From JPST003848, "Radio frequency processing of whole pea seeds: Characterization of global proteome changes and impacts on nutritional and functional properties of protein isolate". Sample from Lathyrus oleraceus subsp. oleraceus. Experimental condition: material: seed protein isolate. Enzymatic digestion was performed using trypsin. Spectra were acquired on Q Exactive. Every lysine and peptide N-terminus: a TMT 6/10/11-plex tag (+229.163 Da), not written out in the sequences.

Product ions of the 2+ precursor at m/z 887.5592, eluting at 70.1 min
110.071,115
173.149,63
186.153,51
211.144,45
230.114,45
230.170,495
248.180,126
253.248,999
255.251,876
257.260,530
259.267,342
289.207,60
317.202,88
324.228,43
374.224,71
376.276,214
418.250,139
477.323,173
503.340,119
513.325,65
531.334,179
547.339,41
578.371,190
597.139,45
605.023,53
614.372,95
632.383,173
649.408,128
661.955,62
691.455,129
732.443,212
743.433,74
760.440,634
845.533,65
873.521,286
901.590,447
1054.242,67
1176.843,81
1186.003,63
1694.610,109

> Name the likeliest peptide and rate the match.
STLTQIPLLTTK
Conf.: near certain
Other possibilities: nothing close

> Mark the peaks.
cleaved tag at 230.170 | a1 at 289.207 | b1 at 317.202 | internal IPL at 324.228 | y1 at 376.276 | b2 at 418.250 | y2 at 477.323 | a3 at 503.340 | b3-H2O at 513.325 | b3 at 531.334 | y3 at 578.371 | b4-H2O at 614.372 | b4 at 632.383 | y4 at 691.455 | a5 at 732.443 | b5 at 760.440 | a6 at 845.533 | b6 at 873.521 | y6 at 901.590

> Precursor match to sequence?
+1.2 ppm, based on a calculated m/z of 887.5581.